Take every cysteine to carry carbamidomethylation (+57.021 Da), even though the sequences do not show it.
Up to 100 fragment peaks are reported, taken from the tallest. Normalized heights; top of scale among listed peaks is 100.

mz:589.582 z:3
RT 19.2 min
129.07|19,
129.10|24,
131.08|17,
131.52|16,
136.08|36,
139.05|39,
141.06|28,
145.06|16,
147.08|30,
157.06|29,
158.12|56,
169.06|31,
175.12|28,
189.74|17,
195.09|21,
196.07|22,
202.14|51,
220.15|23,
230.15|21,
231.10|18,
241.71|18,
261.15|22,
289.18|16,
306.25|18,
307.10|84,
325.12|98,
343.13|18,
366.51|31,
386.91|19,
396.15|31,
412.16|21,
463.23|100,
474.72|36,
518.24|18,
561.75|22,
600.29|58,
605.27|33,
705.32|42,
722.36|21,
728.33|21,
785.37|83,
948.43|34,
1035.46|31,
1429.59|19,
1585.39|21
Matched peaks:
- y(5), 463.23
- b(4)-H2O, 325.12
- y(8), 785.37
- y(6), 600.29
- y(9)(2+), 474.72
- imm Y, 136.08
- y(9), 948.43
- y(12)(2+), 605.27
- b(2), 169.06
- b(5)-H2O, 396.15
- y(10), 1035.46
- y(1), 175.12
- a(2), 141.06
- y(11)(2+), 561.75
- internal HG, 195.09
- y(7), 728.33
- internal AG, 129.07
- y(10)(2+), 518.24
- b(4), 343.13
- internal GS, 145.06
Candidates, best first: {"(-17.03)-QGSSAGSSSSYGQHGSGSR": "high"}
Monoisotopic mass: 1765.7252 Da
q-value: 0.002
From protein: Hornerin (HRNR, Q86YZ3)
Species: Homo sapiens
Neutral mass: 1765.724 Da
Residues the ladder does not order: Q1-G2, A5-S7, G15-S18

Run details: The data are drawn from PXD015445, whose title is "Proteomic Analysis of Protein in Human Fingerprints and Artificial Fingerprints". In terms of species, the sample is from Homo sapiens. Protease used: trypsin. Fragmentation by HCD; spectra measured on Q Exactive.